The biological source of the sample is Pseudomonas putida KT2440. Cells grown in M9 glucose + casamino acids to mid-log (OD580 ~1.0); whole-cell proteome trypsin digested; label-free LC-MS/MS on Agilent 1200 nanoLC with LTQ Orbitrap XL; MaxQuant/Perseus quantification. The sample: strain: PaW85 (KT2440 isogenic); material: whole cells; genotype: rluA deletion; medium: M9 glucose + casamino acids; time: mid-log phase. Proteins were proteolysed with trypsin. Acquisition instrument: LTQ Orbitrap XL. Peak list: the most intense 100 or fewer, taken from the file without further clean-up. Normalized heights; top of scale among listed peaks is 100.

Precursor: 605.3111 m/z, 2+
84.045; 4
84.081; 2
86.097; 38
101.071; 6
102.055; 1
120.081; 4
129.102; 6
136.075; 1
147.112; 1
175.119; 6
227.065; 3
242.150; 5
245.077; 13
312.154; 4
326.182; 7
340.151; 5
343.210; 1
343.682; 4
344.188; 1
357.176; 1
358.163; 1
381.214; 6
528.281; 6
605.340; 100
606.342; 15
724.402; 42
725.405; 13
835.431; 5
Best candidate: EDLQPVFSFK [99%]
Calculated monoisotopic mass: 1208.6077 Da
Mass error: -0.1 ppm
Cleavages seen: 6 of 9
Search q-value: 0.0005
From protein: L-threonine dehydratase (ilvA-II, Q88CN1)
Residues: 42-51
Residues whose order the peaks leave open: E1-D2, P5-V6, S8-F9
Identified fragments:
| m/z | ion |
|---|---|
| 84.045 | imm E-H2O |
| 84.081 | imm K-NH3 |
| 86.097 | imm L/I |
| 101.071 | imm Q |
| 102.055 | a1 |
| 120.081 | imm F |
| 129.102 | y1-H2O |
| 147.112 | y1 |
| 227.065 | b2-H2O |
| 242.150 | int(LQ) |
| 245.077 | b2 |
| 340.151 | b3-H2O |
| 357.176 | int(DLQ) |
| 358.163 | b3 |
| 381.214 | y3 |
| 528.281 | y4 |
| 724.402 | y6 |
| 725.405 | y6 M+1 |
| 835.431 | y7-NH3 |